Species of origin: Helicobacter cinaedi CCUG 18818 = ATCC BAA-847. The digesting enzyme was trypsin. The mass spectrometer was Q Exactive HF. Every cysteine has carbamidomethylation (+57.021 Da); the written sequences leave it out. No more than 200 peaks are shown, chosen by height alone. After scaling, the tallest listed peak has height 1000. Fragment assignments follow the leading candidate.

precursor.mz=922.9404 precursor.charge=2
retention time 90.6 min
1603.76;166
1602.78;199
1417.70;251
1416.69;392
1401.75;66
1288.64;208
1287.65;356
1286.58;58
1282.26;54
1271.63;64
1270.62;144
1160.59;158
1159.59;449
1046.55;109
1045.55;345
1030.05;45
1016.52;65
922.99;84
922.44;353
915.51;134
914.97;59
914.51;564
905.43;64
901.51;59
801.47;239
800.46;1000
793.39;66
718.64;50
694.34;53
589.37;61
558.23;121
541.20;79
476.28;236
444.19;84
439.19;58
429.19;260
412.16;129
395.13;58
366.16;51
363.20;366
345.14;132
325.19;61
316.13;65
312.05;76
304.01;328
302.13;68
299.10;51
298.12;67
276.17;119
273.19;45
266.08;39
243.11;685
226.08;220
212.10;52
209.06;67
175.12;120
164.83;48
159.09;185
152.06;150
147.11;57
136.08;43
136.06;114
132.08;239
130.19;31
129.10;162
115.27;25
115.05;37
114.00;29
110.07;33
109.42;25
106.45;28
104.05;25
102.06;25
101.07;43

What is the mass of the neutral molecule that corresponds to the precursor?
1843.866 Da, obtained as 2 × (m/z − 1.00728).

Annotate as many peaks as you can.
101.07 -> imm. Q, 102.06 -> imm. E, 104.05 -> imm. M, 159.09 -> imm. W, 175.12 -> y_1+, 212.10 -> int. NP, 226.08 -> b_2-NH3+, 243.11 -> b_2+, 276.17 -> y_2+, 325.19 -> int. PNL, 363.20 -> y_3+, 412.16 -> b_3-NH3+, 429.19 -> b_3+, 476.28 -> y_4+, 541.20 -> b_4-NH3+, 558.23 -> b_4+, 589.37 -> y_5+, 800.46 -> y_7+, 801.47 -> y_7+ isotope, 914.51 -> y_8+, 915.51 -> y_8+ isotope, 1045.55 -> y_9+, 1046.55 -> y_9+ isotope, 1159.59 -> y_10+, 1160.59 -> y_10+ isotope, 1270.62 -> y_11-NH3+, 1271.63 -> y_11-NH3+ isotope, 1287.65 -> y_11+, 1416.69 -> y_12+, 1417.70 -> y_12+ isotope, 1602.78 -> y_13+

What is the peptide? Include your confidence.
NQWEQNMNPNLLSTR
Posterior probability: 99%

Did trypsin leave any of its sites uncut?
Missed sites: 0.

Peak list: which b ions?
b2, b3 and b4.

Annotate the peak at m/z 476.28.
m/z 476.28 is y_4+: the last 4 residues (LSTR), charge 1+.